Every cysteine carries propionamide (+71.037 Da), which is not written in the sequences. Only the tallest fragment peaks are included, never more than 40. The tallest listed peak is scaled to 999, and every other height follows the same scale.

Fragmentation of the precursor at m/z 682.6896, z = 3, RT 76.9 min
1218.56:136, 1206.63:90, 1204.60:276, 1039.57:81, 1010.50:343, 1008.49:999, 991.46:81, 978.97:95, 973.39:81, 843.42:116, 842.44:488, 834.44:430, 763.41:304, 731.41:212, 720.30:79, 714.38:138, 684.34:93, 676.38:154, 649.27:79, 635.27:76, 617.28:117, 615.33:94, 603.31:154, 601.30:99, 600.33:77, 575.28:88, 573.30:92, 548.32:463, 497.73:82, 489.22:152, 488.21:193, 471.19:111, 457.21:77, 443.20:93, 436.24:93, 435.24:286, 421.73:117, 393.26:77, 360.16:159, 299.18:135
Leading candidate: LLQPDFQPVCASQLYPR
Probability: 0.99
Calculated monoisotopic mass: 2045.0404 Da | Explained intensity: 56% | Bonds covered: 8 of 16 | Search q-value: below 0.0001 | Taxon: Homo sapiens
Labelled peaks:
1008.49: y8
842.44: b7
548.32: y4
834.44: y7
763.41: y6
435.24: y3
1204.60: y10
488.21: int(QPDF)
360.16: int(PDF)
676.38: y5
714.38: b6
991.46: y8-NH3

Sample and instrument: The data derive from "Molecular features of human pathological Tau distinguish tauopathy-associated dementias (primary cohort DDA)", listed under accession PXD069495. Taxonomy: Homo sapiens. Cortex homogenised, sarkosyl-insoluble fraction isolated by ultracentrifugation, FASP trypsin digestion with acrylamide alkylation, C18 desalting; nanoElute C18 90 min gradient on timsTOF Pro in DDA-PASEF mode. Sample conditions: material: cerebral cortex; clinical group: chronic traumatic encephalopathy; extract: sarkosyl-insoluble fraction. Proteins were subjected to digestion with trypsin. The data come from timsTOF Pro.